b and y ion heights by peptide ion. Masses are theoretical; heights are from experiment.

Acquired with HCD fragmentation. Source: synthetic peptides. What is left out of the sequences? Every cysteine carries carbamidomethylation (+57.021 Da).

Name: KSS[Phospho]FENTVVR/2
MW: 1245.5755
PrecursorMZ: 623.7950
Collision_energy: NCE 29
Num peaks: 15
175.119 33 y1+
216.134 40 b2+
274.187 13 y2+
373.256 6 y3+
383.133 6 b3+
474.303 10 y4+
588.346 31 y5+
659.244 4 b5+
717.389 30 y6+
773.287 2 b6+
864.457 100 y7+
973.403 5 b8+
1031.456 23 y8+
1072.471 6 b9+
1118.488 18 y9+

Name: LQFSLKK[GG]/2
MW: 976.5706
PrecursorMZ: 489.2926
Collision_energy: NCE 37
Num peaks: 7
242.150 63 b2+
261.156 59 y1+
389.251 100 y2+
502.335 34 y3+
589.367 42 y4+
736.435 85 y5+
864.494 11 y6+

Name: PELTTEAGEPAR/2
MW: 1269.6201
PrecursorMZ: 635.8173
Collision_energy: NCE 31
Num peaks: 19
175.119 7 y1+
227.103 100 b2+
340.187 35 b3+
343.209 27 y3+
441.234 10 b4+
472.251 3 y4+
529.273 28 y5+
542.282 2 b5+
600.310 40 y6+
671.325 4 b6+
729.353 34 y7+
742.362 2 b7+
799.383 3 b8+
830.400 55 y8+
928.426 2 b9+
931.448 72 y9+
1025.479 2 b10+
1044.532 65 y10+
1173.575 21 y11+

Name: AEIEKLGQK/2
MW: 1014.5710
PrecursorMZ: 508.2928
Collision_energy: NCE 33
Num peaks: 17
147.113 21 y1+
201.087 92 b2+
275.171 4 y2+
314.171 11 b3+
332.193 31 y3+
342.700 3 b6++
351.711 4 y6++
408.253 58 y7++
443.214 7 b4+
445.277 41 y4+
472.774 21 y8++
573.372 52 y5+
684.393 24 b6+
702.414 94 y6+
741.414 4 b7+
815.499 100 y7+
944.541 6 y8+

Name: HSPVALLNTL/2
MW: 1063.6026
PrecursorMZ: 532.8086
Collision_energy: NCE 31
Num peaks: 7
132.102 18 y1+
225.098 57 b2+
233.150 37 y2+
492.257 41 b5+
605.341 100 b6+
718.425 43 b7+
832.468 32 b8+

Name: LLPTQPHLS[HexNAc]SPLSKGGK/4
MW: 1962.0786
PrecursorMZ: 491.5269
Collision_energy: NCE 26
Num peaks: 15
147.113 1 y1+
227.175 48 b2+
261.156 4 y3+
343.713 3 y7++
387.229 1 y8++
476.283 3 y5+
547.293 1 y14+++
579.644 100 y15+++
617.339 1 y16+++
657.357 3 y11++
686.420 5 y7+
705.883 6 y12++
769.912 3 y13++
773.452 3 y8+
820.436 4 y14++

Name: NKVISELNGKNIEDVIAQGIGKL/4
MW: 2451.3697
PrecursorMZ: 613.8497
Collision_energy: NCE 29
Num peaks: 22
132.102 13 y1+
243.145 5 b2+
260.197 9 y2+
308.195 3 y6++
317.218 14 y3+
342.214 9 b3+
455.298 11 b4+
487.324 25 y5+
518.942 5 b14+++
613.339 100 b17+++
615.382 14 y6+
655.875 7 b12++
671.372 6 b6+
686.420 39 y7+
720.396 9 b13++
777.910 71 b14++
784.456 6 b7+
799.504 18 y8+
827.444 53 b15++
883.986 10 b16++
898.499 4 b8+
1012.045 5 b19++

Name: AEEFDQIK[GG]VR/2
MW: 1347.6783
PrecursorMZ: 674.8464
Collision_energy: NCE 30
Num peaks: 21
175.119 30 y1+
201.087 98 b2+
274.187 30 y2+
330.130 48 b3+
379.238 1 y5++
436.751 4 y6++
477.198 5 b4+
510.285 7 y7++
516.325 89 y3+
574.807 7 y8++
592.225 6 b5+
629.409 57 y4+
639.328 2 y9++
720.284 6 b6+
757.468 52 y5+
833.368 4 b7+
872.495 100 y6+
1019.563 73 y7+
1075.505 2 b8+
1148.606 44 y8+
1174.574 1 b9+

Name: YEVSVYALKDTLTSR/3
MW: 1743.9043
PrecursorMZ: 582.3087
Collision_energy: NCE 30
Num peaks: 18
262.151 2 y2+
293.113 52 b2+
363.199 3 y3+
392.182 3 b3+
410.730 2 y7++
467.272 3 y8++
502.790 8 y9++
577.330 10 y5+
584.322 27 y10++
633.856 12 y11++
677.372 64 y12++
692.357 22 y6+
726.906 100 y13++
791.428 29 y14++
820.452 17 y7+
933.536 13 y8+
1004.573 11 y9+
1167.637 9 y10+

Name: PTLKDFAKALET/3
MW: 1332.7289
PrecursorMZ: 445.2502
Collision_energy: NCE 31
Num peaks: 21
120.066 100 y1+
199.108 26 b2+
249.108 2 y2+
278.160 9 b5++
312.192 5 b3+
351.695 5 b6++
440.287 7 b4+
451.261 10 b8++
486.779 30 b9++
511.779 8 y9++
543.321 13 b10++
555.314 8 b5+
561.324 8 y5+
607.843 11 b11++
618.845 5 y11++
632.361 9 y6+
702.382 7 b6+
773.419 16 b7+
894.457 5 y8+
901.514 6 b8+
972.551 4 b9+

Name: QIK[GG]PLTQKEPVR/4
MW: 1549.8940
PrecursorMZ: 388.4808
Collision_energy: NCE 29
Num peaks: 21
175.119 30 y1+
186.124 14 y3++
242.150 7 b2+
242.648 3 b3++
274.187 9 y2+
314.692 5 y5++
351.213 4 b8+++
356.545 6 y9+++
371.240 100 y3+
378.722 5 y6++
429.246 42 y7++
437.258 3 y10+++
484.288 4 b3+
485.788 13 y8++
500.283 44 y4+
526.317 6 b8++
534.314 48 y9++
628.378 55 y5+
756.436 13 y6+
857.484 20 y7+
970.568 4 y8+

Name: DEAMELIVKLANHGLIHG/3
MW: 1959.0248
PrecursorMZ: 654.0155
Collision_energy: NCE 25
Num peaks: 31
213.098 13 y2+
245.077 74 b2+
316.114 59 b3+
317.177 4 y6++
326.182 4 y3+
374.198 4 y7++
409.717 3 y8++
447.154 11 b4+
466.259 5 y9++
496.288 7 y5+
515.268 2 b9++
530.307 11 y10++
571.810 2 b10++
576.197 11 b5+
579.841 23 y11++
633.347 4 y6+
636.383 44 y12++
689.281 9 b6+
692.925 47 y13++
732.879 5 b13++
747.390 6 y7+
757.446 76 y14++
761.390 1 b14++
802.365 4 b7+
817.932 2 b15++
818.427 6 y8+
822.966 70 y15++
858.485 100 y16++
874.474 8 b16++
901.434 3 b8+
931.511 3 y9+

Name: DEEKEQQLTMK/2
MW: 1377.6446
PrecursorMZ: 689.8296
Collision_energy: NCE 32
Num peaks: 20
147.113 57 y1+
245.077 79 b2+
278.153 57 y2+
374.119 14 b3+
379.201 57 y3+
492.285 21 y4+
503.273 50 y8++
551.257 7 b9++
567.795 36 y9++
620.344 21 y5+
631.257 21 b5+
632.316 21 y10++
748.402 36 y6+
759.316 14 b6+
877.445 100 y7+
887.374 14 b7+
1000.458 14 b8+
1005.540 43 y8+
1101.506 14 b9+
1134.582 21 y9+

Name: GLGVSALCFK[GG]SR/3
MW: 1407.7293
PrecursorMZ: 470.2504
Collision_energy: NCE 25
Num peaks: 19
171.113 39 b2+
175.119 6 y1+
228.134 18 b3+
262.151 19 y2+
326.182 4 y4++
327.203 6 b4+
406.198 16 y5++
462.740 26 y6++
485.272 3 b6+
498.258 15 y7++
504.289 23 y3+
541.774 73 y8++
591.308 17 y9++
619.819 100 y10++
651.357 49 y4+
811.388 72 y5+
924.472 27 y6+
995.509 9 y7+
1082.541 14 y8+